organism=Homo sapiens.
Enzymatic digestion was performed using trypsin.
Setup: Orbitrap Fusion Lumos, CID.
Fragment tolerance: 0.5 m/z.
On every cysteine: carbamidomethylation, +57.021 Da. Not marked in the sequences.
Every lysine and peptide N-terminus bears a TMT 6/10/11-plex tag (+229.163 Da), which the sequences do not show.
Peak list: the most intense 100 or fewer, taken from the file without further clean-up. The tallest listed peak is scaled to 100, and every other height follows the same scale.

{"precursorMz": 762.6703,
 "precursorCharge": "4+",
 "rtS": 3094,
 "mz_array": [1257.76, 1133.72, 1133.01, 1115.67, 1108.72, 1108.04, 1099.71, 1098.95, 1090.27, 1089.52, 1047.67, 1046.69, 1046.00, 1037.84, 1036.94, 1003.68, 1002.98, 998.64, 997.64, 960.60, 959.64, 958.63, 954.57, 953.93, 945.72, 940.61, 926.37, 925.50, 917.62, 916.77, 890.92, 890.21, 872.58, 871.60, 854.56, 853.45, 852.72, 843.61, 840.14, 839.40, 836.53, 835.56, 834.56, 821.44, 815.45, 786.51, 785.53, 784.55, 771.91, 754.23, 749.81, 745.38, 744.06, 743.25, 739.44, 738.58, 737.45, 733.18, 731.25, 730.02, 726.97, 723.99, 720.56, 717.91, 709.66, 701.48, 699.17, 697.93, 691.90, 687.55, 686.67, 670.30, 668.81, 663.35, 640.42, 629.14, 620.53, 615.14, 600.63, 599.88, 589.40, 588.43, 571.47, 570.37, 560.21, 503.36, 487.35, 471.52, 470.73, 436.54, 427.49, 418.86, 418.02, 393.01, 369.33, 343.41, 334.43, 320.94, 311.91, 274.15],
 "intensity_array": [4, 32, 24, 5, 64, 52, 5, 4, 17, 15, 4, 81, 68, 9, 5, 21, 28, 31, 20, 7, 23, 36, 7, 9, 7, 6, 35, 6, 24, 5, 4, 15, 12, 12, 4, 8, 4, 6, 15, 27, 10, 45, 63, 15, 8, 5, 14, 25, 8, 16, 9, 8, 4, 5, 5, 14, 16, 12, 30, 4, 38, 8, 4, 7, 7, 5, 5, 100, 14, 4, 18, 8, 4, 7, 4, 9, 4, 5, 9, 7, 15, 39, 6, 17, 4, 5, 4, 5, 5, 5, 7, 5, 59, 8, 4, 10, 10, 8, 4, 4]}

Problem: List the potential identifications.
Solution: VGTTPVSSPSQTPRPQPGPIPPHTQVR
Confidence: 99%

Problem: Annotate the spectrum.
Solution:
y19^2+: 1046.00
y7: 834.56
y7^2+: 418.02
b20^2+: 1108.04
b4: 588.43
b8: 958.63
b18^2+: 1002.98
y15^2+: 839.40
b6: 784.55
y21^2+: 1133.01
b8 M+1: 959.64
b12^2+: 686.67
b4-H2O: 570.37
y6: 737.45
y20^2+: 1089.52
b4 M+1: 589.40
b6 M+1: 785.53
b7: 871.60
y17^2+: 953.93
b6^2+: 393.01
b8-H2O: 940.61
b4-H2O M+1: 571.47
y4: 503.36
b3: 487.35
y5: 640.42
y2: 274.15

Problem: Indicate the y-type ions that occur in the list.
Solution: y2, y4, y5, y6, y7, y15, y17, y19, y20 and y21.